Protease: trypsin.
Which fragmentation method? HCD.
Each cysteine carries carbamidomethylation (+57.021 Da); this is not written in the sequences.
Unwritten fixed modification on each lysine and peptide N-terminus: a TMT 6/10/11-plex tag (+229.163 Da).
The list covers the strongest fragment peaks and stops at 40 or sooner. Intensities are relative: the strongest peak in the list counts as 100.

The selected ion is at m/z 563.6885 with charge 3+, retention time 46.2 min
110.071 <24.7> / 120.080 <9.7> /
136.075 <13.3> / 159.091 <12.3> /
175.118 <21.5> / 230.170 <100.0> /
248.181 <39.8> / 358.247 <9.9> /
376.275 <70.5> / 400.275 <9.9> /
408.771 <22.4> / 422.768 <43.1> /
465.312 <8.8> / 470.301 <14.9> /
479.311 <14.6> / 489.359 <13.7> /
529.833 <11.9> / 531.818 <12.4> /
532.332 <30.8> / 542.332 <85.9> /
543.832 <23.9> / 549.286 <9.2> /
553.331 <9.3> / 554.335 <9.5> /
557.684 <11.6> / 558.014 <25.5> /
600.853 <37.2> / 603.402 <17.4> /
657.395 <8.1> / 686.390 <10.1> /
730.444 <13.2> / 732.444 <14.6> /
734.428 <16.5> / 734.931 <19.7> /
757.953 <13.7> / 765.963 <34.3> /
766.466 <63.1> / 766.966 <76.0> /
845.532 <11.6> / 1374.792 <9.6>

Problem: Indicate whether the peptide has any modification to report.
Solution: No, none to report.

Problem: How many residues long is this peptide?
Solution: 8 residues.

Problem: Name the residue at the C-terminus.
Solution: Lysine, i.e. K.

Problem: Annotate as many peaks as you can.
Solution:
376.275	y1+ +K
489.359	y2+ +L
603.402	y3+ +N
732.444	y4+ +E
845.532	y5+ +L
358.247	b2++ +KQ
422.768	b3++ +E
479.311	b4++ +L
543.832	b5++ +E
600.853	b6++ +N
657.395	b7++ +L
470.301	b4-H2O++
557.684	parent-H2O+++
558.014	parent-NH3+++
230.170	cleaved tag

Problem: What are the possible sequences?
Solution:
1) KQELENLK (prob. 90%)
2) KQEIENLK (prob. 5%)

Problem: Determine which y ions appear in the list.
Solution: y1, y2, y3, y4 and y5.